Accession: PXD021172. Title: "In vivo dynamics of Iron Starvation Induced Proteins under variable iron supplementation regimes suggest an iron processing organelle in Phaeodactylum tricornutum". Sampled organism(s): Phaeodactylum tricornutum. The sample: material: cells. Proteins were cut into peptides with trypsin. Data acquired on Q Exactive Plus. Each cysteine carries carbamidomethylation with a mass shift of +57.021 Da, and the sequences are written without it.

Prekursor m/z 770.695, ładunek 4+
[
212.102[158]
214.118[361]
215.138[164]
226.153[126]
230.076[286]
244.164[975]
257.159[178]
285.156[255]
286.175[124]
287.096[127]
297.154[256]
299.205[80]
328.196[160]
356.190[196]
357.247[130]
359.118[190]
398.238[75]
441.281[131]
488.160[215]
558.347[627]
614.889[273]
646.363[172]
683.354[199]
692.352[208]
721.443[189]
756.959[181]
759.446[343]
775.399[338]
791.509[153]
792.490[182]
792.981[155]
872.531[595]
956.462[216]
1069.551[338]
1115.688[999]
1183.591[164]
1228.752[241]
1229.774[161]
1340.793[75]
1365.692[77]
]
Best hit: NDEELNKLLGGVTIAAGGVLPNIHAILLPK
Est. probability: 99%
Competing matches: none close
Calculated mass: 3078.7441 Da
Matched intensity: 67%
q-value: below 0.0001
Matched peaks: 212.102 int PN; 214.118 int GGV; 215.138 int TI; 226.153 y2-18; 230.076 b2; 244.164 y2; 285.156 int AGGV; 286.175 int TIA; 357.247 y3; 359.118 b3; 488.160 b4; 558.347 y10^2; 614.889 y11^2; 646.363 int PNIHAI; 683.354 b13-18^2; 692.352 b13^2; 721.443 y14^2; 756.959 y15^2; 791.509 y7; 956.462 b8; 1069.551 b9; 1115.688 y10; 1183.591 b11; 1365.692 b13-18